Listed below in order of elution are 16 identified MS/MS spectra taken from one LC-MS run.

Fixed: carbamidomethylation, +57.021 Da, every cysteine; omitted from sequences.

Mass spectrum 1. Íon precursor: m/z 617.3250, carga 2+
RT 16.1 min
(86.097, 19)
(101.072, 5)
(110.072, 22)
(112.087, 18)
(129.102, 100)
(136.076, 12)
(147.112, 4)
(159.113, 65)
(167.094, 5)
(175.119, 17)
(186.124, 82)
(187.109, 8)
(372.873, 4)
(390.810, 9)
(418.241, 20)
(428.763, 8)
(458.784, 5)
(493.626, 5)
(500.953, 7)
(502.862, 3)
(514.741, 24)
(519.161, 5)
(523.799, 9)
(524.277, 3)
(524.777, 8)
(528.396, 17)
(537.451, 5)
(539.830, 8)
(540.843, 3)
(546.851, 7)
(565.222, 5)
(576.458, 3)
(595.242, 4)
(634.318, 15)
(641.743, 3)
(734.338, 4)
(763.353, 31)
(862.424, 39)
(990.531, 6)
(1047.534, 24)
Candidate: SVGKVETDRDK 99%
Fragment assignments: 129.102 is y1-H2O | 159.113 is a2 | 862.424 is y7 | 763.353 is y6 | 1047.534 is y9 | 418.241 is y3 | 112.087 is Imm-R-NH3 | 634.318 is y5 | 187.109 is b2 | 990.531 is y8 | 147.112 is y1 | 524.277 is y9 2+

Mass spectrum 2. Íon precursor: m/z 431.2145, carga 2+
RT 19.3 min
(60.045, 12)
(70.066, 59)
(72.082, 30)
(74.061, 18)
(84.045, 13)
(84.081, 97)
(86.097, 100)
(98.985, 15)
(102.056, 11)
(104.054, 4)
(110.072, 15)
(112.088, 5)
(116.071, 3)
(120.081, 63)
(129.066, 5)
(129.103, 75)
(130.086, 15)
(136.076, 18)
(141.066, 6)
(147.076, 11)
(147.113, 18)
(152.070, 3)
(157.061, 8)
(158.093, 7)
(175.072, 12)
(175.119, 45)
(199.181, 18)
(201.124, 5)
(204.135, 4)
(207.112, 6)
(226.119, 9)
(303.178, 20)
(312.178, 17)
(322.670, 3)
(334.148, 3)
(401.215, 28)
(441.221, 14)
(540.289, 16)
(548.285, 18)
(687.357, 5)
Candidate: SSFVEHR 99%
Fragment assignments: 120.081 is Imm-F | 175.119 is y1 | 72.082 is Imm-V | 312.178 is y2 | 540.289 is y4 | 110.072 is Imm-H | 441.221 is y3 | 84.045 is Imm-E-H2O | 175.072 is b2 | 60.045 is a1 | 147.076 is a2 | 102.056 is Imm-E | 157.061 is b2-H2O | 158.093 is y1-NH3 | 112.088 is Imm-R-NH3 | 687.357 is y5

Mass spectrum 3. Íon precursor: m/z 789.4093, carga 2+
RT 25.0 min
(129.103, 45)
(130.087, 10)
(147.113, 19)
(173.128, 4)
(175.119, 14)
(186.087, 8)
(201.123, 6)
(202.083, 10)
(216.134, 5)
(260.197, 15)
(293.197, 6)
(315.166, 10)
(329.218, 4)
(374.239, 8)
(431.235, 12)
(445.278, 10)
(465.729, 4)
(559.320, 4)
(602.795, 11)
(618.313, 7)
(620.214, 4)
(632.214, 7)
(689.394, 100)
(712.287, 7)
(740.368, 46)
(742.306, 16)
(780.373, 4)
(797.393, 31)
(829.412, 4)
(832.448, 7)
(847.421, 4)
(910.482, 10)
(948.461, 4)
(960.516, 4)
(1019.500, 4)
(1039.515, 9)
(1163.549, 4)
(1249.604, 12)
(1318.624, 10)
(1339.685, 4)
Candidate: KSISSDQTTANANIK 99%
Fragment assignments: 129.103 is y1-H2O | 147.113 is y1 | 260.197 is y2 | 1249.604 is y12 | 602.795 is b12 2+ | 445.278 is y4 | 1318.624 is b13 | 130.087 is y1-NH3 | 374.239 is y3 | 618.313 is b6 | 832.448 is y8 | 216.134 is b2 | 559.320 is y5 | 329.218 is b3 | 1019.500 is b10 | 948.461 is b9 | 829.412 is b8-H2O | 960.516 is y9 | 465.729 is b9-H2O 2+ | 847.421 is b8

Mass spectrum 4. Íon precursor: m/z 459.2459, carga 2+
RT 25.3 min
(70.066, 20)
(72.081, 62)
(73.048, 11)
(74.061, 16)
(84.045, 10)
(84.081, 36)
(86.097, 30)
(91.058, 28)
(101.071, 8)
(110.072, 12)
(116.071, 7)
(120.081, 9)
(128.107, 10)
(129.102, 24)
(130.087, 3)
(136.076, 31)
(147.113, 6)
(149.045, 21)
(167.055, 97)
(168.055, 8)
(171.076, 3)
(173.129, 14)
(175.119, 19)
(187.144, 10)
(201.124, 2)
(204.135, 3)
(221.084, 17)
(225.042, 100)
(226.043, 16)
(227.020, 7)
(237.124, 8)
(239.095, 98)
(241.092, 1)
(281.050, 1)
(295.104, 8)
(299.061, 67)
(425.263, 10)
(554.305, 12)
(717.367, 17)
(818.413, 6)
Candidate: VTYEHLR 98%
Fragment assignments: 72.081 is Imm-V | 136.076 is Imm-Y | 86.097 is Imm-L/I | 175.119 is y1 | 717.367 is y5 | 74.061 is Imm-T | 173.129 is a2 | 554.305 is y4 | 110.072 is Imm-H | 84.045 is Imm-E-H2O | 425.263 is y3 | 818.413 is y6 | 201.124 is b2

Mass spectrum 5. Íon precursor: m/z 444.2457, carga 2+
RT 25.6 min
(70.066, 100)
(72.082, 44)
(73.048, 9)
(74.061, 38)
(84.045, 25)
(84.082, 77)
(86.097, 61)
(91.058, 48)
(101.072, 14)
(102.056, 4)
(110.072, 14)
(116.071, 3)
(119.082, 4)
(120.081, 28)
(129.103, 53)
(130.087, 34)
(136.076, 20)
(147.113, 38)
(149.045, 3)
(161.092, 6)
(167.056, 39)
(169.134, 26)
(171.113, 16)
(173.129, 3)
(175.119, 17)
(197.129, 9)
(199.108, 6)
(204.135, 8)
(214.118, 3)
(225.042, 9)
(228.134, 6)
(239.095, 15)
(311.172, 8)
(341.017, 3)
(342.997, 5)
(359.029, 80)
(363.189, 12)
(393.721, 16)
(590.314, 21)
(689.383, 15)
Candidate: TPVNLSEK 99%
Fragment assignments: 70.066 is Imm-P | 84.082 is Imm-K-NH3 | 86.097 is Imm-L/I | 129.103 is y1-H2O | 72.082 is Imm-V | 74.061 is a1 | 147.113 is y1 | 130.087 is y1-NH3 | 169.134 is PV-CO internal | 84.045 is Imm-E-H2O | 590.314 is y5 | 393.721 is y7 2+ | 171.113 is a2 | 689.383 is y6 | 363.189 is y3 | 197.129 is PV internal | 311.172 is PVN internal | 228.134 is NL internal | 199.108 is b2 | 102.056 is Imm-E | 214.118 is VN internal

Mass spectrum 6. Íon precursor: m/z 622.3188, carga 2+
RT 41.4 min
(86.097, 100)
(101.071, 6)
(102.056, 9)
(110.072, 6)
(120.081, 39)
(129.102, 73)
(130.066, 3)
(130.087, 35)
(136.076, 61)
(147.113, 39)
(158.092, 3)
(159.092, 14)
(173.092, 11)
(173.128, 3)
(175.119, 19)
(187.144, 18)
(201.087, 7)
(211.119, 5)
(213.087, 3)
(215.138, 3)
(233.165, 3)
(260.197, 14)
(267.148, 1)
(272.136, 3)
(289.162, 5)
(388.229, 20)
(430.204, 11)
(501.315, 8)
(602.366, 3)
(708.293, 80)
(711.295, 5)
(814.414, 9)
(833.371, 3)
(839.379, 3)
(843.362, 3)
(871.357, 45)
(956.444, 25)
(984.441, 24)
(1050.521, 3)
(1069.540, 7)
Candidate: ARSDYDYLIK 99%
Fragment assignments: 86.097 is Imm-L/I | 708.293 is b6 | 129.102 is y1-H2O | 136.076 is Imm-Y | 871.357 is b7 | 147.113 is y1 | 130.087 is y1-NH3 | 956.444 is a8 | 984.441 is b8 | 260.197 is y2 | 430.204 is b4 | 211.119 is b2-NH3 | 843.362 is a7

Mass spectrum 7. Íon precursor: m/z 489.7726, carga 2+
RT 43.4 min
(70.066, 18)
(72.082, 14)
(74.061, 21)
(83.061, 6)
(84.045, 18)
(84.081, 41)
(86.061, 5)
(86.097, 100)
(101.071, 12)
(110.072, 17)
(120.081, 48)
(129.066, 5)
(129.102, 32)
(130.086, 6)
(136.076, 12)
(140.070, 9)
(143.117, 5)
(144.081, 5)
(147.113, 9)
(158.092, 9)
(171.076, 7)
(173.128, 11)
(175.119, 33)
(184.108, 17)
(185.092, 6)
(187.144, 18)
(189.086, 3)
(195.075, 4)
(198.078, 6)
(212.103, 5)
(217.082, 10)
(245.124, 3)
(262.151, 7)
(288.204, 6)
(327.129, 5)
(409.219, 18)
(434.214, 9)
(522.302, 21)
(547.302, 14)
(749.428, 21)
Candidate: QTGGLLFSR 99%
Fragment assignments: 86.097 is Imm-L/I | 120.081 is Imm-F | 175.119 is y1 | 522.302 is y4 | 74.061 is Imm-T | 749.428 is y7 | 409.219 is y3 | 84.045 is Imm-Q-NH3 | 101.071 is a1 | 158.092 is y1-NH3 | 262.151 is y2 | 212.103 is b2-H2O | 327.129 is b4-NH3 | 245.124 is y2-NH3

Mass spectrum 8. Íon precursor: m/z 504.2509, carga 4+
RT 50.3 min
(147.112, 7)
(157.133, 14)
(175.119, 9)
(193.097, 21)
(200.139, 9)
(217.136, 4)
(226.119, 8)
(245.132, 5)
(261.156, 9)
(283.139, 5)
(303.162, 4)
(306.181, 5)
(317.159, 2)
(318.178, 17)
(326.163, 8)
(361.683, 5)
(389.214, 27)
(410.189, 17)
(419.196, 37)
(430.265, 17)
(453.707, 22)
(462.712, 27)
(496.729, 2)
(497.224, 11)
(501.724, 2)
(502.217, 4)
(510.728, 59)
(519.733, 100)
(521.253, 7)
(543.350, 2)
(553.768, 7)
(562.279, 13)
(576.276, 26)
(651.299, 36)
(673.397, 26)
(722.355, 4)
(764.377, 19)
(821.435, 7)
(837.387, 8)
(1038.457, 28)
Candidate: ELRDHADSNIVIMMAGNK 99%
Fragment assignments: 519.733 is b9 2+ | 510.728 is b9-H2O 2+ | 419.196 is b7 2+ | 651.299 is y6 | 1038.457 is b9 | 389.214 is y4 | 462.712 is b8 2+ | 576.276 is b10 2+ | 453.707 is b8-H2O 2+ | 764.377 is y7 | 318.178 is y3 | 410.189 is b7-H2O 2+ | 261.156 is y2 | 837.387 is b7 | 326.163 is b5 2+ | 147.112 is y1 | 245.132 is IM internal | 361.683 is b6 2+ | 217.136 is IM-CO internal | 722.355 is b6 | 317.159 is b5-H2O 2+

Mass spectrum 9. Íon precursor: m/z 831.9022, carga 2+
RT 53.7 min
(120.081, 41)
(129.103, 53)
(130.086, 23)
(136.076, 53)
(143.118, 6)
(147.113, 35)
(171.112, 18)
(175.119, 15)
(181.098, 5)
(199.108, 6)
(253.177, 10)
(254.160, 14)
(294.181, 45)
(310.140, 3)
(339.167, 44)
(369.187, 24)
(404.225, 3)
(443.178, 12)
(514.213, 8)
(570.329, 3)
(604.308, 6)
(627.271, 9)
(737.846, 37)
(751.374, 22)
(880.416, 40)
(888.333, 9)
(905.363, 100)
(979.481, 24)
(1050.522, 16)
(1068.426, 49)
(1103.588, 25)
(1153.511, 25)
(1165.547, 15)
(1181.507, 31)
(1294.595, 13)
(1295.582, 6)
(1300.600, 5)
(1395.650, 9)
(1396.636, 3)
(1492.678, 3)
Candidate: AVPTEDAVEFAETQR 99%
Fragment assignments: 120.081 is Imm-F | 880.416 is y7 | 737.846 is y13-H2O 2+ | 979.481 is y8 | 751.374 is y6 | 171.112 is b2 | 1050.522 is y9 | 1165.547 is y10 | 175.119 is y1 | 1294.595 is y11 | 443.178 is PTED internal | 1395.650 is y12 | 514.213 is PTEDA internal | 143.118 is a2 | 604.308 is y5 | 1492.678 is y13 | 404.225 is y3

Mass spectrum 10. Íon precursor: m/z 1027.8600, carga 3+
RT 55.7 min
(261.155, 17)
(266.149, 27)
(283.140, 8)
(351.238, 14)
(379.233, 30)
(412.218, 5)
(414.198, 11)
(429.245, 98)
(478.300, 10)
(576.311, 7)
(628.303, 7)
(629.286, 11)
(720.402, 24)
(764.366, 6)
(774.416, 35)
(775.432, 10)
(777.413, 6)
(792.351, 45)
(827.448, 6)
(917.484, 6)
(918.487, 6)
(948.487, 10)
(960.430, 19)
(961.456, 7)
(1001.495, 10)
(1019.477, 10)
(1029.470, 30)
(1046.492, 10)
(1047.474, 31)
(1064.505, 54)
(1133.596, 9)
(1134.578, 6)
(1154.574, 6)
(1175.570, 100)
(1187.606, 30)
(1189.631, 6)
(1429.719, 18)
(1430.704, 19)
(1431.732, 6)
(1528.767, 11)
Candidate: [Acetyl]-TDDRVYPASKPPAIVGGGAPTTNPTFPANK 90%
Fragment assignments: 1175.570 is b10 | 429.245 is y4 | 792.351 is b6 | 774.416 is y7 | 1047.474 is b9 | 1029.470 is b9-H2O | 1187.606 is y11 | 379.233 is PPAI internal | 266.149 is PPA internal | 960.430 is b8 | 1429.719 is y15 | 261.155 is y2 | 414.198 is PTTN internal | 629.286 is b5 | 1528.767 is y16 | 478.300 is PPAIV internal | 1019.477 is a9 | 283.140 is PAN internal | 576.311 is y5 | 628.303 is b11-NH3 2+ | 1154.574 is b23 2+ | 777.413 is b14 2+ | 412.218 is y4-NH3

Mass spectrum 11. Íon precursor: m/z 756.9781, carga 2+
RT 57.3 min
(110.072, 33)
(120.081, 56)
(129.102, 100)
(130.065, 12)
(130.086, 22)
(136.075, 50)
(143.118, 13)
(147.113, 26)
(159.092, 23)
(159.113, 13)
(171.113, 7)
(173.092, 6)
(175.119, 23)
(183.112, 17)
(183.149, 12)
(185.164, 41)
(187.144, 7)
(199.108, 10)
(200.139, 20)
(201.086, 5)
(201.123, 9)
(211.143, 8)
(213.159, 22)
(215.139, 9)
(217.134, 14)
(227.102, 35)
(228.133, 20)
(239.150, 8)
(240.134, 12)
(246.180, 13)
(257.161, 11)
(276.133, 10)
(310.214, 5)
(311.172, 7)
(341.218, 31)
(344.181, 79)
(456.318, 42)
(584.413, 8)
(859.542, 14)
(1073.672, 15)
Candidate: LVQVTLFQKPIVK 99%
Fragment assignments: 129.102 is y1-H2O | 120.081 is Imm-F | 456.318 is y4 | 185.164 is a2 | 341.218 is b3 | 147.113 is y1 | 130.086 is y1-NH3 | 213.159 is b2 | 1073.672 is y9 | 859.542 is y7 | 246.180 is y2 | 584.413 is y5 | 310.214 is PIV internal

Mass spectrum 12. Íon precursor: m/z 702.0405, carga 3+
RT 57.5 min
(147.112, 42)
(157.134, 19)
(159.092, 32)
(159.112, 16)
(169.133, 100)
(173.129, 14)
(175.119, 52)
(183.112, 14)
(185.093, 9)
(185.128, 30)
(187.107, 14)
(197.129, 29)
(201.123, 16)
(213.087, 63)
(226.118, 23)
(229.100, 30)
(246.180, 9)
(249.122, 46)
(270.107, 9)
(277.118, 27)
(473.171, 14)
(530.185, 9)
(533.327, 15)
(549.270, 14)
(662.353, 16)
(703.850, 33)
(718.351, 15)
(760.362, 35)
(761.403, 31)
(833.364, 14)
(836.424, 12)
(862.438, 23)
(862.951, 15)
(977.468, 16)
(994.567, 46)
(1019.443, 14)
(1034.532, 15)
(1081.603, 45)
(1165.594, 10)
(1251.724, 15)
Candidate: LAPVPDMEGISPQHVSTVVK 90%
Fragment assignments: 994.567 is y9 | 1081.603 is y10 | 147.112 is y1 | 185.128 is b2 | 862.438 is y16 2+ | 157.134 is a2 | 1251.724 is y12 | 533.327 is y5 | 173.129 is y3 2+ | 473.171 is PDME internal | 246.180 is y2

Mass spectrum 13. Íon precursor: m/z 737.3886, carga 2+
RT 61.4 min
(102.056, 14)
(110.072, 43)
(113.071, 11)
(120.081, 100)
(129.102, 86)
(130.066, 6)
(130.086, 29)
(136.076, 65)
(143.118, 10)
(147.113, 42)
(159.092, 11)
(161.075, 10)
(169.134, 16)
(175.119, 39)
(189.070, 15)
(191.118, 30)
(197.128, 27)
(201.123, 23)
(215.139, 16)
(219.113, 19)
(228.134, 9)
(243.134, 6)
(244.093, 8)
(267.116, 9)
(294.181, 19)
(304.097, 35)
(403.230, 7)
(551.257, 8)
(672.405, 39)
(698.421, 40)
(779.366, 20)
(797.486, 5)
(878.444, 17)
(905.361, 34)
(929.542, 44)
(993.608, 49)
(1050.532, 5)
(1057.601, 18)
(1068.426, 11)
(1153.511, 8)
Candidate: GMDLQGSLPVTSLR 90%
Fragment assignments: 929.542 is y9 | 175.119 is y1 | 672.405 is y6 | 304.097 is b3 | 1057.601 is y10 | 189.070 is b2 | 161.075 is a2

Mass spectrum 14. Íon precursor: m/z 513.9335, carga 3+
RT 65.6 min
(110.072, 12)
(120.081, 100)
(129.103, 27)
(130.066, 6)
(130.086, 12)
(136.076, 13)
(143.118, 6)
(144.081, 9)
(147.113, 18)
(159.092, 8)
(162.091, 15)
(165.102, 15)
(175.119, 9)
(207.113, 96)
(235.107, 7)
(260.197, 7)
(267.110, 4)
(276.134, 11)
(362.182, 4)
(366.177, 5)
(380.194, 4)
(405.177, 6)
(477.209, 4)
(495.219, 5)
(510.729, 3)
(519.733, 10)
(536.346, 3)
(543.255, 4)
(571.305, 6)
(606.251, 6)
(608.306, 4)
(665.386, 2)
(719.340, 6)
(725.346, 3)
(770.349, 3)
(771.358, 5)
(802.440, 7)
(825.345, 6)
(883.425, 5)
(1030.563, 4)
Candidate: SFFQEVHELYIK 99%
Fragment assignments: 120.081 is Imm-F | 207.113 is a2 | 129.103 is y1-H2O | 147.113 is y1 | 136.076 is Imm-Y | 130.086 is y1-NH3 | 110.072 is Imm-H | 276.134 is FQ internal | 260.197 is y2 | 802.440 is y6 | 235.107 is b2 | 405.177 is FQE internal | 571.305 is y9-NH3 2+ | 366.177 is EVH internal | 495.219 is EVHE internal | 543.255 is HELY internal | 267.110 is HE internal | 362.182 is HEL-H2O internal | 1030.563 is y8 | 380.194 is HEL internal | 536.346 is y4 | 665.386 is y5

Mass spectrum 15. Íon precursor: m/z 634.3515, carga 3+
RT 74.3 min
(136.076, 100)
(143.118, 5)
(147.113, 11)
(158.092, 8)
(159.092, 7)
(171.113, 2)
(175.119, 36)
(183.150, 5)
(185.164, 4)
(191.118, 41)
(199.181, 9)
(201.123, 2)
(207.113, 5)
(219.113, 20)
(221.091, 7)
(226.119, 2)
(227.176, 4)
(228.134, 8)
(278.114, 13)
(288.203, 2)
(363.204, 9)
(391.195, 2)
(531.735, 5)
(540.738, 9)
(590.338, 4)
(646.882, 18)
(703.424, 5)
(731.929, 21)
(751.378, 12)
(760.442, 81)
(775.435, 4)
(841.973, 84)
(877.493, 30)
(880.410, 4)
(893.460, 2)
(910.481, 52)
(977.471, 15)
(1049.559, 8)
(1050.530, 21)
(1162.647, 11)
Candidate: FAYGGIILRPGFIYGTR 99%
Fragment assignments: 136.076 is Imm-Y | 841.973 is y15 2+ | 760.442 is y14 2+ | 910.481 is y8 | 191.118 is a2 | 175.119 is y1 | 877.493 is y16 2+ | 731.929 is y13 2+ | 219.113 is b2 | 646.882 is y11 2+ | 278.114 is YGG internal | 1162.647 is y10-NH3 | 199.181 is II-CO internal | 1049.559 is y9-NH3 | 228.134 is GGI internal | 158.092 is y1-NH3 | 221.091 is YG internal | 143.118 is GI-CO internal | 703.424 is y12 2+ | 590.338 is y10 2+ | 227.176 is II internal | 893.460 is y8-NH3 | 171.113 is GI internal | 391.195 is YGGI internal

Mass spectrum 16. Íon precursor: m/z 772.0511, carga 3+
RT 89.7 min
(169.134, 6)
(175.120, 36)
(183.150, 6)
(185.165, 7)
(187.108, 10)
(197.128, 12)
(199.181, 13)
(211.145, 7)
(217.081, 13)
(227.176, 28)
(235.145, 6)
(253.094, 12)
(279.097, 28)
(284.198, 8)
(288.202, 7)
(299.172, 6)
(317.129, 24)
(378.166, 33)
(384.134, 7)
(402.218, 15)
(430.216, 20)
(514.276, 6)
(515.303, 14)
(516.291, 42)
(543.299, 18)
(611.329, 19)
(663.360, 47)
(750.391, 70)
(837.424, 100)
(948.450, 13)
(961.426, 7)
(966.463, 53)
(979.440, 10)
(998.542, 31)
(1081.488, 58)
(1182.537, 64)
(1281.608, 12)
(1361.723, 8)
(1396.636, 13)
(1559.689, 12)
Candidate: GAMGILLVYDVTDESSFNNIR 99%
Fragment assignments: 837.424 is y7 | 750.391 is y6 | 1182.537 is y10 | 1081.488 is y9 | 966.463 is y8 | 663.360 is y5 | 516.291 is y4 | 175.120 is y1 | 378.166 is VYD internal | 279.097 is YD internal | 227.176 is IL internal | 317.129 is b4 | 430.216 is b5 | 543.299 is b6 | 402.218 is a5 | 515.303 is a6 | 217.081 is TD internal | 1396.636 is y12 | 199.181 is IL-CO internal | 948.450 is y8-H2O | 1559.689 is y13 | 1281.608 is y11 | 284.198 is GIL internal | 288.202 is y2

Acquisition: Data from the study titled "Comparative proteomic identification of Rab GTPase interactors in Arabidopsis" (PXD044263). Sample: Arabidopsis thaliana. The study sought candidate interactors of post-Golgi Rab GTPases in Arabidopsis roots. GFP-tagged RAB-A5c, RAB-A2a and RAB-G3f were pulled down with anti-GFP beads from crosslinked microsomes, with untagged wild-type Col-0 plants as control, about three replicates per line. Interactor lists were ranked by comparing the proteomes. Sample conditions: strain: Col-0; material: roots; treatment: naphthyl acetic acid; dose: 5 µM; time: 3 days after treatment (17 days growth); medium: 0.3x Murashige and Skoog, 1% sucrose, liquid; extract: anti-GFP co-immunoprecipitation of crosslinked microsomes. The peptides come from proteins digested with trypsin. The instrument was Q Exactive.